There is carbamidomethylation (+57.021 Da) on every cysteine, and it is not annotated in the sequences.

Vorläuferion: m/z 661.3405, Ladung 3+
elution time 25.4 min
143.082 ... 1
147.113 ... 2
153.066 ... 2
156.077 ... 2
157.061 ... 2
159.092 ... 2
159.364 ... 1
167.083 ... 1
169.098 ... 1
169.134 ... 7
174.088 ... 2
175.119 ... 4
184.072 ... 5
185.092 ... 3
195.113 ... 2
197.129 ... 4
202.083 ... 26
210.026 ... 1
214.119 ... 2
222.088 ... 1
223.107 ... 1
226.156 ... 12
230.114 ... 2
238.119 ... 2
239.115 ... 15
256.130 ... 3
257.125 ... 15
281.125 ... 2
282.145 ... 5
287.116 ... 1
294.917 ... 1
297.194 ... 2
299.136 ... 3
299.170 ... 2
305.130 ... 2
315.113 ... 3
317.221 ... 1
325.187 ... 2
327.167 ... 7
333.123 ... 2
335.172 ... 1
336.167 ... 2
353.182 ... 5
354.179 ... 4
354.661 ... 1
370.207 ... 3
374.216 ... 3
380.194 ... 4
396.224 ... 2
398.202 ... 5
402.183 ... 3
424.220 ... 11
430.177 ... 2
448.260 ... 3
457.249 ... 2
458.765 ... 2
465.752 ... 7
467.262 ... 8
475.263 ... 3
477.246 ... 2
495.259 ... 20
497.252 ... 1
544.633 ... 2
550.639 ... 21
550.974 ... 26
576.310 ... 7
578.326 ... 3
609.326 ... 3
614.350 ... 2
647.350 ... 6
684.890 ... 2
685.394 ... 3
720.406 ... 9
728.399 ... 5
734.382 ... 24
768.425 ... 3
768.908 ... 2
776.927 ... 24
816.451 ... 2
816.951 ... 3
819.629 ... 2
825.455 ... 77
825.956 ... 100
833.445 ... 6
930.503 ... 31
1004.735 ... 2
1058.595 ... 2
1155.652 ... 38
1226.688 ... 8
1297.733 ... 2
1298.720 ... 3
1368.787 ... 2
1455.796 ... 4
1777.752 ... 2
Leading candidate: GGSMPPSAAAPKPVSATTGAAR
ID confidence: very high
Other possibilities: none found
Formula: C83H140N26O28S | Calculated monoisotopic mass: 1981.0051 Da | Error: -2.7 ppm | Share of listed intensity explained: 75% | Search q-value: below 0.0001 | Source protein: End binding 1 protein (FUG_LOCUS103818, A0A1B0P444)
Fragment annotation: 143.082 [internal AA]; 167.083 [internal PS-H2O]; 169.098 [internal AP]; 169.134 [internal PV-CO]; 174.088 [a3]; 175.119 [y1]; 184.072 [b3-H2O]; 185.092 [internal PS]; 195.113 [internal PP]; 197.129 [internal PV]; 202.083 [b3]; 214.119 [internal AAA]; 226.156 [internal PK]; 230.114 [internal SAA]; 238.119 [internal PSA-H2O]; 256.130 [internal PSA]; 282.145 [internal PPS]; 297.194 [internal APK]; 305.130 [a4]; 315.113 [b4-H2O]; 327.167 [internal PSAA]; 333.123 [b4]; 353.182 [internal PPSA]; 374.216 [y4]; 398.202 [internal PSAAA]; 402.183 [a5]; 424.220 [internal PPSAA]; 430.177 [b5]; 457.249 [y5-H2O]; 465.752 [y10(2+)]; 475.263 [y5]; 495.259 [internal PPSAAA]; 576.310 [y6]; 578.326 [y12(2+)]; 647.350 [y7]; 684.890 [y15(2+)]; 685.394 [y15(2+) iso1]; 728.399 [y16(2+)]; 734.382 [y8]; 776.927 [y17(2+)]; 816.451 [y18-H2O(2+)]; 816.951 [y18-H2O(2+) iso1]; 825.455 [y18(2+)]; 825.956 [y18(2+) iso1]; 833.445 [y9]; 930.503 [y10]; 1058.595 [y11]; 1155.652 [y12]; 1226.688 [y13]; 1297.733 [y14]; 1455.796 [y16]

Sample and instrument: Derived from Fusarium graminearum. The sample: extract: stress granule-enriched fraction. The digest was prepared with trypsin. Run on Q Exactive.